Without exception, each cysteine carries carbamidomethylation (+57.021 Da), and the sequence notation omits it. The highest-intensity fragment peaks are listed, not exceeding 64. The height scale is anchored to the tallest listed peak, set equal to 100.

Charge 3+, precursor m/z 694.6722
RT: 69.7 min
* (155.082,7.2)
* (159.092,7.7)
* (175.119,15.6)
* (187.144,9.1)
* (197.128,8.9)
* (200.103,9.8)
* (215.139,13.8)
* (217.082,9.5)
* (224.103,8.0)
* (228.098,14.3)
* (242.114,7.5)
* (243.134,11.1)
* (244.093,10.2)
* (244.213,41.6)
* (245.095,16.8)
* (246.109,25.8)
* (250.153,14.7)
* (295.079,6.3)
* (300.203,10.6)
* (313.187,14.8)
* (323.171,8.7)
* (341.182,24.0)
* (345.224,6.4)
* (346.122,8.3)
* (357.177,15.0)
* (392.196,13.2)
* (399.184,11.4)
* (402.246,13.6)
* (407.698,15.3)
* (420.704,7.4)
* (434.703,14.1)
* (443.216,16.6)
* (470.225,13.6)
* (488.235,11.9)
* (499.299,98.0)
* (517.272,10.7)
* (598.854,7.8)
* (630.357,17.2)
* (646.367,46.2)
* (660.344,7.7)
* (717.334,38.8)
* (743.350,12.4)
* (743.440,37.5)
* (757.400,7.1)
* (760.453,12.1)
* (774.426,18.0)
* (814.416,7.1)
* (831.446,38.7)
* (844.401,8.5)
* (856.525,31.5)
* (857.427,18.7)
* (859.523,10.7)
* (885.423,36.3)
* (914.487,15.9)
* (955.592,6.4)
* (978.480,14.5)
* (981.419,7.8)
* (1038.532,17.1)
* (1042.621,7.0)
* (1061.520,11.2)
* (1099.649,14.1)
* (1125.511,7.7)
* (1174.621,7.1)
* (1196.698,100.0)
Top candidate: SGTLEINELM[Oxidation]M[Oxidation]GQFPGGIR [0.99]
Mods: oxidation on M10 and oxidation on M11
Elemental formula: C88H144N24O30S2
Precursor error: +1.3 ppm
Matched intensity: 38%
Protein: EF-hand calcium-binding domain containing protein (EHI_060740, C4MBE2)
Protein's organism: Entamoeba histolytica
Order taken from the database: S1-T3, L4-E5, I6-E8, G17-I18
Ions assigned: [(175.119, "y1"), (228.098, "b3-18"), (246.109, "b3"), (250.153, "y5^2+"), (341.182, "b4-18"), (345.224, "y3"), (357.177, "int(EIN)"), (402.246, "y4"), (470.225, "b5-18"), (488.235, "b5"), (499.299, "y5"), (646.367, "y6"), (757.400, "y7-17"), (774.426, "y7"), (814.416, "y8-17"), (831.446, "y8"), (844.401, "b8"), (914.487, "y9-64"), (978.480, "y9"), (1061.520, "y10-64"), (1125.511, "y10")]

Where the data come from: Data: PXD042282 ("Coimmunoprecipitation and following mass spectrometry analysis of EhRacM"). Source species: Entamoeba histolytica HM-1:IMSS. Protease: trypsin. These spectra were measured on Orbitrap Fusion Lumos.